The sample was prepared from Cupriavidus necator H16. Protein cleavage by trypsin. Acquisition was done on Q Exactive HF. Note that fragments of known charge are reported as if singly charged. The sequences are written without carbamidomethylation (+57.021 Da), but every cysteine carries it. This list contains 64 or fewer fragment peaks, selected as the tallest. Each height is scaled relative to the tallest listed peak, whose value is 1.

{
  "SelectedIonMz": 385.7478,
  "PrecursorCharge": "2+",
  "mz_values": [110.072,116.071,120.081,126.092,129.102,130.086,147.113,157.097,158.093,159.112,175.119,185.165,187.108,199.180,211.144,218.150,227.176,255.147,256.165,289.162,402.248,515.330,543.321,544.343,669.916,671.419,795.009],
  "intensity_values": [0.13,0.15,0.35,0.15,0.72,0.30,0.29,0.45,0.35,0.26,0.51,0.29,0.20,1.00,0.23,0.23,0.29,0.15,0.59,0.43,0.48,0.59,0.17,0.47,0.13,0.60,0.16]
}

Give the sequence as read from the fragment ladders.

In neutral form, the 2+ precursor at m/z 385.7478 has a mass of 769.481 Da.

Here is the y series, read from the C-terminus and starting from water plus a proton (19.018):
y1 175.119: +156.101 = R
y? 289.162: +114.043 = a gap consistent with N, or G + G
y? 402.248: +113.086 = L/I
y? 515.330: +113.082 = L/I
y? 671.419: +156.089 = a gap, perhaps R, or G + V
What is left from the last y ion to MH+: 99.07 = V

b series | from N-terminus | start H+ (1.007):
b? 157.097: +156.090 = a gap, perhaps R, or G + V
b? 256.165: +99.068 = V

From b 157.097, y 671.419 and the neutral mass: 57.02 = G

That gives VGVLL<114.043>R; these steps do not settle the rest. Leu and Ile weigh the same, so both are written L.

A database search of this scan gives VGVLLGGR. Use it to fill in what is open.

The gap of 114.043 is GG, calculated 114.043.
Its calculated mass is 769.481 Da, and the precursor gives 769.481.

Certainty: confident, 99%
Annotated peaks: a2 = 129.102, b2 = 157.097, y1-NH3 = 158.093, y1 = 175.119, LL-CO internal = 199.180, LL internal = 227.176, b3 = 256.165, y3 = 289.162, y4 = 402.248, y5 = 515.330, y7 = 671.419